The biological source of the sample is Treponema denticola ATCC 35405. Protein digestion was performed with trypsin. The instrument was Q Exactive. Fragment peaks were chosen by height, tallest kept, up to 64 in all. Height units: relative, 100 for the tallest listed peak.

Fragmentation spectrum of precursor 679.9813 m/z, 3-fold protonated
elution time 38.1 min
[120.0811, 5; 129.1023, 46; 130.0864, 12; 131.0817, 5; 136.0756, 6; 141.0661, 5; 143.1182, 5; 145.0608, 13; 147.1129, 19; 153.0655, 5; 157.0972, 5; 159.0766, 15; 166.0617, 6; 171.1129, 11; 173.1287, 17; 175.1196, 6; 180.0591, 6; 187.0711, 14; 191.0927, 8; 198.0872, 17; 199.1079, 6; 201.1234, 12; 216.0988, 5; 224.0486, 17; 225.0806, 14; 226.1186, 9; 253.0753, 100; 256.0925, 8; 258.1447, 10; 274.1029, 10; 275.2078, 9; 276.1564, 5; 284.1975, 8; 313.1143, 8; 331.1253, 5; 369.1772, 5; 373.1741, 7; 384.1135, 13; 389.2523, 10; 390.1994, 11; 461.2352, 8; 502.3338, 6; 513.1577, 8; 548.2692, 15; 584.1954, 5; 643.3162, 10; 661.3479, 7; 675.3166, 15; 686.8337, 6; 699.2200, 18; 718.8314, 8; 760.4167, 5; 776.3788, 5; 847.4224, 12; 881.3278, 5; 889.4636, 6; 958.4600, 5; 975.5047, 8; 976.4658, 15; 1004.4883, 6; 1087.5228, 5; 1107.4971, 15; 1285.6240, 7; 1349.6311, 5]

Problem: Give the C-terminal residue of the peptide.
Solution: Lysine (K).

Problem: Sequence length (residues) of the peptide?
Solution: It contains 19 residues.

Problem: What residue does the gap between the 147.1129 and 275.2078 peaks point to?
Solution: The peaks are 128.0949 apart, matching lysine (K) with residue mass 128.0950.

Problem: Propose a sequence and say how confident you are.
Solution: GSADASLSPTM(ox)DEEEINKK
Chance of being right: 99%

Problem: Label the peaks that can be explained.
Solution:
mz,ion
129.1023,y_1-18
130.0864,y_1-17
145.0608,b_2
147.1129,y_1
198.0872,b_3-18
216.0988,b_3
256.0925,int(SAD-18)
274.1029,int(SAD)
275.2078,y_2
313.1143,b_4-18
331.1253,b_4
389.2523,y_3
502.3338,y_4
643.3162,y_11-64(2+)
675.3166,y_11(2+)
686.8337,y_12-64(2+)
718.8314,y_12(2+)
760.4167,y_6
889.4636,y_7
1004.4883,y_8
1087.5228,y_9-64
1285.6240,y_11-64
1349.6311,y_11